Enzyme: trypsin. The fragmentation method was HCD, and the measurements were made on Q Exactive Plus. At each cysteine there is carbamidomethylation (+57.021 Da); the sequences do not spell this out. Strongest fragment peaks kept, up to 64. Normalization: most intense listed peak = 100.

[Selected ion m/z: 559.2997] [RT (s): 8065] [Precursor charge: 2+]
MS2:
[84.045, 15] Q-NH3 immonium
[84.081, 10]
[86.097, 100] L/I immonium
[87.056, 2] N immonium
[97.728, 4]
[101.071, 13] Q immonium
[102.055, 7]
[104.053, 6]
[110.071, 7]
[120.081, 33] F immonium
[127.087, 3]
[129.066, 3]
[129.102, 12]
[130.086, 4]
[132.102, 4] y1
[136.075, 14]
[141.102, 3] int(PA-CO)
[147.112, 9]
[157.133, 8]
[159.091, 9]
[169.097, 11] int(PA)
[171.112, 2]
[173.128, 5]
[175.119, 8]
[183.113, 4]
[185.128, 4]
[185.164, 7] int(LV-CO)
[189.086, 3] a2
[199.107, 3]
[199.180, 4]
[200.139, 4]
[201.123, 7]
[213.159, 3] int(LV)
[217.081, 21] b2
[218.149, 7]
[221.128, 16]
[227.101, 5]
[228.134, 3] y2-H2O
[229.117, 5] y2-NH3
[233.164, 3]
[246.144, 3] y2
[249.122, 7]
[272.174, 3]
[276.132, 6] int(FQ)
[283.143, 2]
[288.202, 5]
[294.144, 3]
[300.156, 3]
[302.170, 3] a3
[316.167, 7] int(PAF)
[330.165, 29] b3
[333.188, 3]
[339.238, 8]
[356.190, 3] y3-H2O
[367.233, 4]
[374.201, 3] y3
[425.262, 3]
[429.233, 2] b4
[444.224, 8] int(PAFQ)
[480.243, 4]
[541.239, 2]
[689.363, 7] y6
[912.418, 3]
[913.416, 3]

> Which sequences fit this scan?
TDLVPAFQNL (prob. 0.99)